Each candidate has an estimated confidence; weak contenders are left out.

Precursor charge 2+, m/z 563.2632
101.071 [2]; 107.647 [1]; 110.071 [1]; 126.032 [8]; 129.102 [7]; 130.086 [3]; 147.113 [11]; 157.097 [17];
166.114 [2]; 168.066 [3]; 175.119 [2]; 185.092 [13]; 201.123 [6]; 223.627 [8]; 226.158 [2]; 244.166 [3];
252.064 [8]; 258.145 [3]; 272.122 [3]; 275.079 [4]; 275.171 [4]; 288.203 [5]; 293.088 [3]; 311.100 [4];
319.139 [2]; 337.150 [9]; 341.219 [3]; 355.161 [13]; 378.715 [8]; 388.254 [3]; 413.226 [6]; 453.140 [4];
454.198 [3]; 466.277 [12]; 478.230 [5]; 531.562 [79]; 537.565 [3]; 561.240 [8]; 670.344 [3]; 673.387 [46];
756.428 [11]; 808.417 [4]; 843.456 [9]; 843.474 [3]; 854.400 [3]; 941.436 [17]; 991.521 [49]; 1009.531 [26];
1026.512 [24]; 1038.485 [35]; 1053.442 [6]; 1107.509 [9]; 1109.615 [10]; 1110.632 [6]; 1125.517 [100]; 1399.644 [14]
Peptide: SPST(+79.97)PSTLQK
Estimated confidence: near certain
Mods: phosphorylation on T4; Molecular formula: C44H77N12O20P; Calculated monoisotopic mass: 1124.5115 Da; Precursor error: +0.3 ppm; Explained intensity: 47%; Cleavages seen: 7 of 9; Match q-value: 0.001; Precursor neutral mass: 1124.512 Da; Order taken from the database: P5-T7
Labelled peaks: {"1125.52": "precursor", "673.39": "y6", "1038.49": "y9", "941.44": "y8", "157.10": "a2", "355.16": "b4-98", "185.09": "b2", "756.43": "y7-98", "147.11": "y1", "843.46": "y8-98", "378.72": "y7-98^2", "129.10": "y1-18", "275.17": "y2", "453.14": "b4", "388.25": "y3", "272.12": "b3", "130.09": "y1-17", "258.15": "y2-17", "854.40": "y7", "101.07": "imm. Q"}

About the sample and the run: The sample was prepared from Exaiptasia diaphana. Recorded for this sample: material: whole anemones; extract: TiO2 phosphopeptide enrichment after high pH fractionation. Proteins were cut into peptides with trypsin. Multiply charged fragments may be listed at their singly charged m/z, since the data were charge-deconvoluted.